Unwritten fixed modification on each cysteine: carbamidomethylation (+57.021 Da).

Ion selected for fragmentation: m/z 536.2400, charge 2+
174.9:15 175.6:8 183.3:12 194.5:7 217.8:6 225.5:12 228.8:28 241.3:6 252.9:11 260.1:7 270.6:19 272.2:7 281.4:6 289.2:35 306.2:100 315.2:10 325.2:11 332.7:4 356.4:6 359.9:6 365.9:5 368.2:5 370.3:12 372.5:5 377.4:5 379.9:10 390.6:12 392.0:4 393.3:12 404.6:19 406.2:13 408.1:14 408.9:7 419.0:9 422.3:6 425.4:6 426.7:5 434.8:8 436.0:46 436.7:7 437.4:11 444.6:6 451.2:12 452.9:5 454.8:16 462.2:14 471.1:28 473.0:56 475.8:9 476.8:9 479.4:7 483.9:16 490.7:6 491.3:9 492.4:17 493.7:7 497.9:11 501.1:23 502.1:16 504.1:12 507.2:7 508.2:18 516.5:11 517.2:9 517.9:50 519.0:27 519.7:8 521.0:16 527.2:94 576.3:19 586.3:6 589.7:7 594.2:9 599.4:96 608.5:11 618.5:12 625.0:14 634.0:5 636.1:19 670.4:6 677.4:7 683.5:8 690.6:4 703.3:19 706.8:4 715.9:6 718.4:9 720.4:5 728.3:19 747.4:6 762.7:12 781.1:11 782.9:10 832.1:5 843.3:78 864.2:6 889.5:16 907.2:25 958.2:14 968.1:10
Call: LDDEYFNR
Probability: 99%
Next best: none
Modifications: none
Formula: C47H66N12O17
Bonds covered: 7 of 7
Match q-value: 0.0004
Protein: Putative pyruvate, phosphate dikinase regulatory protein (C8U37_10937, A0A2T5IKC6)
Location: 119-126
Protein's organism: Trichococcus patagoniensis
Order not shown by the fragments: none
Ions assigned:
* 174.9 = y1
* 289.2 = y2
* 436.0 = y3
* 599.4 = y4
* 728.3 = y5
* 843.3 = y6
* 958.2 = y7
* 473.0 = b4
* 636.1 = b5
* 527.2 = p-H2O++

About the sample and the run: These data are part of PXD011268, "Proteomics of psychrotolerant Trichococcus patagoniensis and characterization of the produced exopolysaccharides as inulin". Sampled organism(s): Trichococcus patagoniensis. Proteins were proteolysed with trypsin. The instrument in this experiment was LTQ Orbitrap; ions were fragmented by CID. Fragment m/z values are accurate only to about 0.5.